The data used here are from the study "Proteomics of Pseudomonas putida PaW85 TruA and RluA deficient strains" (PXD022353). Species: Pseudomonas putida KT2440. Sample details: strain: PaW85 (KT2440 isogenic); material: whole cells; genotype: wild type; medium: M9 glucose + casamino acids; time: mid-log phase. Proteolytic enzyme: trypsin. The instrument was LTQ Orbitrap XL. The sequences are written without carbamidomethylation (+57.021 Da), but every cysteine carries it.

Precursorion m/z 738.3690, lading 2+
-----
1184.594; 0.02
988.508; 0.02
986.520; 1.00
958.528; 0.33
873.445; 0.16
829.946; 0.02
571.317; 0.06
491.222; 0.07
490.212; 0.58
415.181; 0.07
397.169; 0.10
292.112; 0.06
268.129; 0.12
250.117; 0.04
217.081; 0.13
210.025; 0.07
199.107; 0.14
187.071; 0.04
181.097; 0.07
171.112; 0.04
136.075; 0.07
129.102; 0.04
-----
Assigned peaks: 292.112 [y3+ +SEG], 490.212 [y5+ +PT], 571.317 [b5+], 873.445 [b9+], 986.520 [b10+ +L], 187.071 [y2-H2O+], 958.528 [a10+], 171.112 [internal GL], 181.097 [internal PT-H2O], 199.107 [internal PT], 217.081 [internal DT], 415.181 [internal PTSE]
Best hit: RVDTVTSGGLPTSEG
How sure: 0.90
Next best: none in contention
Mods: none
Chemical formula: C60H102N18O25
Calculated monoisotopic mass: 1474.7264 Da
Error: -2.0 ppm
Intensity explained: 82%
Backbone bonds with an ion: 4 of 14
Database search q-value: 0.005
Protein: UDP-3-O-acylglucosamine N-acyltransferase (lpxD, Q88MH0)